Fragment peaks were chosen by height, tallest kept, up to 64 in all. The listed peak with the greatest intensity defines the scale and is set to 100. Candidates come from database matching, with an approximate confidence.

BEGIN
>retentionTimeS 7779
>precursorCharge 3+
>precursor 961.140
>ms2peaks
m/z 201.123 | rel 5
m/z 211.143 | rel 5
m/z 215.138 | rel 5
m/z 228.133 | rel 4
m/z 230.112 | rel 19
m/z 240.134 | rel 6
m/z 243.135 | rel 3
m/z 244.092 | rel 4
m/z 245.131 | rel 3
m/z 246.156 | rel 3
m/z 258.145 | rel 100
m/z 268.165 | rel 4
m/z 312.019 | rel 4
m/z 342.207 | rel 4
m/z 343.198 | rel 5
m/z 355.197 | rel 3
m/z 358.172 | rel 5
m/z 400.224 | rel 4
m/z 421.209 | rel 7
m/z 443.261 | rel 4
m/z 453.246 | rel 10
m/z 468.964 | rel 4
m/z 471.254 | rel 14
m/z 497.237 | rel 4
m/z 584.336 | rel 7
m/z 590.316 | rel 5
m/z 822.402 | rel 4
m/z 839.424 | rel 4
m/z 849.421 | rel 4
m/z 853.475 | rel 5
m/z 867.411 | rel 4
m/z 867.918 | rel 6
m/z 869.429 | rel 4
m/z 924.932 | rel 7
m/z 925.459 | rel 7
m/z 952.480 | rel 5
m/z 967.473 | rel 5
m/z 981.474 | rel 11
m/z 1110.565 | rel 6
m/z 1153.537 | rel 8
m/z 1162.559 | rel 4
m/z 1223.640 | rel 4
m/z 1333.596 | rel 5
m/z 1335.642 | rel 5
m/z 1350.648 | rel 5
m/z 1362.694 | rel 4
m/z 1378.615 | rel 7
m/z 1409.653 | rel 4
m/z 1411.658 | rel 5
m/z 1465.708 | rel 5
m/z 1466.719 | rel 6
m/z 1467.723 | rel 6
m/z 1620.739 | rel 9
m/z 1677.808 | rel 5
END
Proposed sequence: TGALGAITSVYC(+57.02)RDPDGNLIEVASYPAA
Reliability: very likely, 90%
Mods: carbamidomethylation on C12; Calculated monoisotopic mass: 2880.3964 Da; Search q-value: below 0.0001; Protein: VOC domain-containing protein (Rmet_4030, Q1LG28); Taxon: Cupriavidus metallidurans
Assignments:
y3 258.145
y4 421.209
b3 230.112
b4 343.198
b5 400.224
b6 471.254
b7 584.336
b14 1465.708
b16 1677.808
b17^2 867.918
b18^2 924.932
b19^2 981.474
y3-H2O 240.134
b6-H2O 453.246
b10-H2O 853.475
a6 443.261
internal-IT 215.138
internal-NL 228.133
internal-IE 243.135
internal-PDGNL 497.237
b14+i 1466.719
b14+2i 1467.723

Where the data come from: Sample: Cupriavidus metallidurans CH34. Sample details: medium: Tris-buffered mineral salt medium with sodium gluconate. Enzyme: trypsin. Fragmentation was carried out by HCD, with Orbitrap Exploris 480 as the instrument.